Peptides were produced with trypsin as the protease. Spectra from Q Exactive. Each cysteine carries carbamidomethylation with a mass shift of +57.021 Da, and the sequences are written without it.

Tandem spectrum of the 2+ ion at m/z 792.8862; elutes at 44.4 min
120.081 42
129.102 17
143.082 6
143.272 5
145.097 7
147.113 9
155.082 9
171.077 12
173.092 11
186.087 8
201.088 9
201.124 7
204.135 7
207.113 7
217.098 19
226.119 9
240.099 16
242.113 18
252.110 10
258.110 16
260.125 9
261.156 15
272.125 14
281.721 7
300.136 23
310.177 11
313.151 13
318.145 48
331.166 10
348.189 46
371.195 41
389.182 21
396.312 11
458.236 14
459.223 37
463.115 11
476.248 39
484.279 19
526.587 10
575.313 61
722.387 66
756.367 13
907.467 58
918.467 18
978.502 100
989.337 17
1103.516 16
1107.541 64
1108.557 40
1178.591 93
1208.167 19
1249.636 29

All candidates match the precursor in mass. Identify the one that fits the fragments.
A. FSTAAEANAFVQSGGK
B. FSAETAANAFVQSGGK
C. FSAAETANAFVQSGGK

The answer is A, FSTAAEANAFVQSGGK. b and y ions matched to peaks: 12 for A, 9 for B and 9 for C.

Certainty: 99%
Fragment assignments:
- y1, 147.113
- y2, 204.135
- y3, 261.156
- y4, 348.189
- y5, 476.248
- y6, 575.313
- y7, 722.387
- y9, 907.467
- y10, 978.502
- y11, 1107.541
- y12, 1178.591
- y13, 1249.636
- y1-H2O, 129.102
- y4-NH3, 331.166
- y5-H2O, 458.236
- y5-NH3, 459.223
- b2-H2O, 217.098
- b3-H2O, 318.145
- b4-H2O, 389.182
- a2, 207.113
- int(AA), 143.082
- int(TA-CO), 145.097
- int(TA-H2O), 155.082
- int(TA), 173.092
- int(AN), 186.087
- int(AE), 201.088
- int(STA-H2O), 242.113
- int(STA), 260.125
- int(AAE), 272.125
- immonium F, 120.081